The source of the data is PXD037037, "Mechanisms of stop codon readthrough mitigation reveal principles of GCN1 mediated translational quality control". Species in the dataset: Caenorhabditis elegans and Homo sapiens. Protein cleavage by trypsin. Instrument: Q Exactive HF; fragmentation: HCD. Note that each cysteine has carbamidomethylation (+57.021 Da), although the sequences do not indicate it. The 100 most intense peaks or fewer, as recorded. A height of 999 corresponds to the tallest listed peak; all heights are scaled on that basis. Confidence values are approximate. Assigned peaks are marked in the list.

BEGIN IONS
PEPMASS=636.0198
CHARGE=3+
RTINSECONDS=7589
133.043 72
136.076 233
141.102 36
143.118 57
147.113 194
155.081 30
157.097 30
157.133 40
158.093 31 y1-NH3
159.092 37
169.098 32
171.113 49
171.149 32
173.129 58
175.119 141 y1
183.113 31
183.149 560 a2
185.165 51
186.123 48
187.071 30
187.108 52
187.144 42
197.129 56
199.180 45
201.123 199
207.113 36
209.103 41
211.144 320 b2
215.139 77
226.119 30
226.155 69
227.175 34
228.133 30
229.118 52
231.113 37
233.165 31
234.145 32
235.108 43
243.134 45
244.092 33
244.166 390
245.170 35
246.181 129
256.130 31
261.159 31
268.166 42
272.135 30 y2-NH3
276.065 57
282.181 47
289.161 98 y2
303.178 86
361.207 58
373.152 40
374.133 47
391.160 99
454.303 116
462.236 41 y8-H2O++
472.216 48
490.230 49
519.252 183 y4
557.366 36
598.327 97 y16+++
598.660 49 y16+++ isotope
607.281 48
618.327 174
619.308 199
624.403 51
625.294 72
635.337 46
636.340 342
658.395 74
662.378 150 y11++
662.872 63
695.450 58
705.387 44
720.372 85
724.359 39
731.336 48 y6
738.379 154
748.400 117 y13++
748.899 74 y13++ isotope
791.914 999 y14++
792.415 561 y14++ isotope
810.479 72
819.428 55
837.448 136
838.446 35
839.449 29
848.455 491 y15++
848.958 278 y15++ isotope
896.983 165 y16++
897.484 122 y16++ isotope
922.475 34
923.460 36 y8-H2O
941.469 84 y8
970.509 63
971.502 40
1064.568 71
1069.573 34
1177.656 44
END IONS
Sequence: LPISGDLLRPIPDTENR, 99%
Chemical formula: C83H140N24O27 | Calculated mass: 1905.0320 Da | Precursor error: +2.9 ppm | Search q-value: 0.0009 | Protein match: Ubiquitin carboxyl-terminal hydrolase (usp-5, P91502) | Taxon: Caenorhabditis elegans | Measured neutral mass: 1905.038 Da | Stretches of unproven order: G5-D6, L7-R9, P10-I11, P12-D13, T14-E15